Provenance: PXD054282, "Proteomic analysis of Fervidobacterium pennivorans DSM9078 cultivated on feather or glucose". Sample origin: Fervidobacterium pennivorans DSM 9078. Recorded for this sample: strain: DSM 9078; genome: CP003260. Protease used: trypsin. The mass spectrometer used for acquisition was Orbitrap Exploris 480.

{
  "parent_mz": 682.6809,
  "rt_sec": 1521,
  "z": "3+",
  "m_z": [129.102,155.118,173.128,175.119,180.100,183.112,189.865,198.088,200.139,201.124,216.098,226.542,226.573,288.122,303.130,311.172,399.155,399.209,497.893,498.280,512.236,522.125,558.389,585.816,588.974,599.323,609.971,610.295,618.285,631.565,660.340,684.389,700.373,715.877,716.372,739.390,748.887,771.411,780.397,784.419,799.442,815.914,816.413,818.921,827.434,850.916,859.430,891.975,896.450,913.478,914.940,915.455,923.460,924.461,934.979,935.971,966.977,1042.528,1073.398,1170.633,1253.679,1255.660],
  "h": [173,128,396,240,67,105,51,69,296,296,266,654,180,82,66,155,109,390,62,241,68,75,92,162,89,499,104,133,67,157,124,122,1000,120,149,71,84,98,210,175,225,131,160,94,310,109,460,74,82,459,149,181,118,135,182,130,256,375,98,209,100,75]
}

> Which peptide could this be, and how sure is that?
LSQSAELM(+15.99)KENVTTVSHR
Confidence: firm

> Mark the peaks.
- a2, 173.128
- y1, 175.119
- b2-H2O, 183.112
- internal-SQ-H2O, 198.088
- b2, 201.124
- internal-SQ, 216.098
- internal-SAE, 288.122
- internal-SQS, 303.130
- b3-H2O, 311.172
- y3, 399.209
- y4, 498.280
- y10²⁺, 585.816
- y5, 599.323
- y6, 700.373
- y12²⁺, 715.877
- y13²⁺, 780.397
- y7, 799.442
- y14²⁺, 815.914
- y14²⁺ 13C, 816.413
- y15-CH4SO²⁺, 827.434
- y15-NH3²⁺, 850.916
- y15²⁺, 859.430
- y8-NH3, 896.450
- y8, 913.478
- y16-NH3²⁺, 914.940
- y16²⁺, 923.460
- y17-CH4SO²⁺, 934.979
- y17²⁺, 966.977
- y9, 1042.528
- y10, 1170.633